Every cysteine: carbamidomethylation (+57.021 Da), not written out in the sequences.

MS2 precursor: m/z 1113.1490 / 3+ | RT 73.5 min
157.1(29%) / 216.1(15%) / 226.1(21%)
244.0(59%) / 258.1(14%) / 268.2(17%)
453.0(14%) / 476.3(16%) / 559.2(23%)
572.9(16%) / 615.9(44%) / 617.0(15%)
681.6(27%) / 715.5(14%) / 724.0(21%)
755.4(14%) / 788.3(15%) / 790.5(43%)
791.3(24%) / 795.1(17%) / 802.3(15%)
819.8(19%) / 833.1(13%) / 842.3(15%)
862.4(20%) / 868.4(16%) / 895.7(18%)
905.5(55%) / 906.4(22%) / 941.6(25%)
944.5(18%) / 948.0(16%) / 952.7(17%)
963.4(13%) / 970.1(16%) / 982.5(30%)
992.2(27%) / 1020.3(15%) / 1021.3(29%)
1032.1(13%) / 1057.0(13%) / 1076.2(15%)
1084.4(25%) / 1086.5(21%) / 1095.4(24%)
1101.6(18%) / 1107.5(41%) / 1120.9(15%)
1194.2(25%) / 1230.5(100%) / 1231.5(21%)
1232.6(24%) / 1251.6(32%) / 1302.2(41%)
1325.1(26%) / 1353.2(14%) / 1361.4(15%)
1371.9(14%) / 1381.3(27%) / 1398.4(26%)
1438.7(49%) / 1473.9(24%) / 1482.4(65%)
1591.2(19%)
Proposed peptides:
1. GVSMSDGTTDFQETAGDYNMPIDDSKVEEAK (secure, 99%)
Modifications: none | Precursor mass error: -1.0 ppm | Bonds covered: 16 of 30 | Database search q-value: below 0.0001 | Source protein: ABC transporter, substrate-binding protein, family 5 (HMPREF0389_00804, D6GQ29) | Protein positions: 343-373 | Taxon: Filifactor alocis | Neutral mass: 3336.425 Da | Order not fixed by the main ion series: G1-V2, G7-T8, Q12-E13, A15-N19, P21-D23, S25-V27, E28-K31
Assignments: [(476.3, "y(4)"), (790.5, "y(7)"), (905.5, "y(8)"), (1230.5, "y(11)"), (615.9, "y(11)(2+)"), (681.6, "y(12)(2+)"), (941.6, "y(17)(2+)"), (992.2, "y(18)(2+)"), (1120.9, "y(20)(2+)"), (1194.2, "y(21)(2+)"), (1251.6, "y(22)(2+)"), (1302.2, "y(23)(2+)"), (1381.3, "y(25)(2+)"), (1438.7, "y(26)(2+)"), (1482.4, "y(27)(2+)"), (1591.2, "y(29)(2+)"), (157.1, "b(2)"), (244.0, "b(3)"), (226.1, "b(3)-H2O"), (559.2, "b(6)-H2O"), (755.4, "b(15)-H2O(2+)"), (216.1, "a(3)"), (868.4, "y(15)-H2O(2+) or y(23)(3+)"), (1107.5, "precursor-H2O(3+)"), (791.3, "y(7) M+1"), (906.4, "y(8) M+1"), (1231.5, "y(11) M+1")]

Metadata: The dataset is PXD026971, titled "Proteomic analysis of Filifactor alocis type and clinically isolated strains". The specimen is from Filifactor alocis. Sample conditions: material: cells; medium: fastidious anaerobe agar; time: 3 days; extract: tryptic digest (PreOmics iST). Proteins were proteolysed with trypsin. The mass spectrometer used was Orbitrap Fusion, with HCD as the fragmentation method. Fragment m/z values are accurate only to about 0.5.